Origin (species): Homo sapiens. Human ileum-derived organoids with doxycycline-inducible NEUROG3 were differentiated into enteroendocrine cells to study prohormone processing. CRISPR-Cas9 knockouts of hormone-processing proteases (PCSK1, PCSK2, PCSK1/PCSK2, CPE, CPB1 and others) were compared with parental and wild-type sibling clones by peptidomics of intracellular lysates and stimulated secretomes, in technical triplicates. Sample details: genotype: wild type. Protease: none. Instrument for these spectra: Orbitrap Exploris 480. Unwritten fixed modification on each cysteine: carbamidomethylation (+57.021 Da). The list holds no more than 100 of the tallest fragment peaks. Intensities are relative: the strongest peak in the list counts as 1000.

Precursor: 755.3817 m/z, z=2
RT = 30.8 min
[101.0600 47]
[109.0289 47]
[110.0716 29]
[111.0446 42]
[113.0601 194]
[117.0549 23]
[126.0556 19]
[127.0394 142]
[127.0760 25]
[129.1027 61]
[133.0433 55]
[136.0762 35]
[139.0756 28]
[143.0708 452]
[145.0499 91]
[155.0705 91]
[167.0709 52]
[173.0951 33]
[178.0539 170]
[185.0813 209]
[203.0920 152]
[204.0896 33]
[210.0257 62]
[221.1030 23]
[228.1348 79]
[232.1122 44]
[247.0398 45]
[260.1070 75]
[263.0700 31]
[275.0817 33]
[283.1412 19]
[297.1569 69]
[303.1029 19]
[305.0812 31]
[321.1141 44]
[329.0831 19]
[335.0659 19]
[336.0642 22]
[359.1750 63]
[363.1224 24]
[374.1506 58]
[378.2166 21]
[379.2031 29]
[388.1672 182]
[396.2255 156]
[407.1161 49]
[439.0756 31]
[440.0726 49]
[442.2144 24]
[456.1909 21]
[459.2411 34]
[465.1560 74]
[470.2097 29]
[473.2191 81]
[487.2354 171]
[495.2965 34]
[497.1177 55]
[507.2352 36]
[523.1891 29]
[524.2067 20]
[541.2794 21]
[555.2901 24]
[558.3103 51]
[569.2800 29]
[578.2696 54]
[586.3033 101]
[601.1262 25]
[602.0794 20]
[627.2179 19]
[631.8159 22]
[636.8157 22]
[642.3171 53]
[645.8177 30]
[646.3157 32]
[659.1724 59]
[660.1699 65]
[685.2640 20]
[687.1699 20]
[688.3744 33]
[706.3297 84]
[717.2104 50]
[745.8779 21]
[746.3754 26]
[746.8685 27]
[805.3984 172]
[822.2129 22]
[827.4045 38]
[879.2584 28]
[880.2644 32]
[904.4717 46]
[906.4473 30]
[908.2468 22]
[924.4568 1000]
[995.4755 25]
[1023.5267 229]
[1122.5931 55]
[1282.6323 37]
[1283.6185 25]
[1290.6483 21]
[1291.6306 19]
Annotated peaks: 555.2901: y5, 642.3171: y6 +S, 827.4045: y8 +GQ, 924.4568: y9 +P, 1023.5267: y10 +V, 1122.5931: y11 +V, 1282.6323: y12 +C, 228.1348: b2 +LN, 388.1672: b3 +C, 487.2354: b4 +V, 586.3033: b5 +V, 1291.6306: b12, 646.3157: b12^2, 906.4473: y9-H2O, 470.2097: b4-NH3, 569.2800: b5-NH3, 459.2411: a4, 558.3103: a5, 746.3754: parent-H2O^2, 746.8685: parent-NH3^2, 283.1412: int PGQ, 359.1750: int CVV, 374.1506: int NCV, 473.2191: int NCVV, 507.2352: int PGQSH, 578.2696: int PGQSHA, 110.0716: imm. H, 133.0433: imm. C(cam)
Top candidate: LNCVVPGQSHAQVT - 0.99
Mods: only the fixed ones
Molecular formula: C63H104N20O21S
Calculated mass: 1508.7406 Da
Source protein: Basement membrane-specific heparan sulfate proteoglycan core protein (HSPG2, P98160)
Residues: 2360-2373
Taxon: Homo sapiens
Neutral mass: 1508.749 Da
Order not fixed by the main ion series: L1-N2, G7-Q8, H10-Q12, V13-T14